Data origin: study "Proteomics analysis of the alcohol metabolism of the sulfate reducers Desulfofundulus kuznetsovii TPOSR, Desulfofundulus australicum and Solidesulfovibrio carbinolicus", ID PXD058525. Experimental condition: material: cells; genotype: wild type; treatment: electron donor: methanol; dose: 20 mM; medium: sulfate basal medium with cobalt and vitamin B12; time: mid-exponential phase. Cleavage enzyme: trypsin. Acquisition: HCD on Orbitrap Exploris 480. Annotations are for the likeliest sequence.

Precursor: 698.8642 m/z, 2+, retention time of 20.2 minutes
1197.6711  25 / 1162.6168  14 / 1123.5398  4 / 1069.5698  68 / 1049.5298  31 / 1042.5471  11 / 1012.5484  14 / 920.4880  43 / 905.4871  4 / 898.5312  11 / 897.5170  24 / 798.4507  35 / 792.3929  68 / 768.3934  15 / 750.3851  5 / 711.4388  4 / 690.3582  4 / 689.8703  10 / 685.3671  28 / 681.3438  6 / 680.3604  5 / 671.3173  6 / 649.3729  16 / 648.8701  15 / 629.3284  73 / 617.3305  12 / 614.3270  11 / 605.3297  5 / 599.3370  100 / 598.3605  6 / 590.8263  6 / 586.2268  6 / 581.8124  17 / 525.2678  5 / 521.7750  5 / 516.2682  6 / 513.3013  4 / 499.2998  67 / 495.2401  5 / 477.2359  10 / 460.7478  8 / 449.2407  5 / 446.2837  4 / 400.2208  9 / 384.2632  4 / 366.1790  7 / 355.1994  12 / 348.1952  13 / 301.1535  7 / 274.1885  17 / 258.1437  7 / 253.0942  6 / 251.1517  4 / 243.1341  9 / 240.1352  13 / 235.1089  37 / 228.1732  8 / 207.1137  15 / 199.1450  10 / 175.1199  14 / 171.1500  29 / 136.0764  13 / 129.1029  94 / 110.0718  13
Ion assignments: 175.1199 (y1 +R), 274.1885 (y2 +V), 629.3284 (y5 +PEE), 792.3929 (y6 +Y), 920.4880 (y7 +K), 460.7478 (y7 2+), 1049.5298 (y8 +E), 525.2678 (y8 2+), 1162.6168 (y9 +L), 581.8124 (y9 2+), 617.3305 (y10 2+ +A), 235.1089 (b2 +YA), 348.1952 (b3 +L), 477.2359 (b4 +E), 605.3297 (b5 +K), 768.3934 (b6 +Y), 1123.5398 (b9 +PEE), 516.2682 (y8-H2O 2+), 750.3851 (b6-H2O), 207.1137 (a2), 449.2407 (a4), 136.0764 (Imm-Y)
Putative IDs:
1. YALEKYPEEVR: 99%
Modified residues: none
Formula: C64H97N15O20
Backbone bonds with an ion: 8 of 10
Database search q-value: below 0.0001
From protein: Ribonucleoside triphosphate reductase (C3Y92_19210, A0A4V0YRB8)
Precursor neutral mass: 1395.714 Da
Stretches of unproven order: P7-E9
Apparently also in the isolation window: VVKGDVLADGPGIR, charge 2, m/z 698.41; its peaks: 199.1450 (b2), 384.2632 (b4), 499.2998 (y5), 598.3605 (b6), 614.3270 (y6), 685.3671 (y7), 711.4388 (b7), 798.4507 (y8), 897.5170 (y9), 1012.5484 (y10), 1069.5698 (y11), 1197.6711 (y12)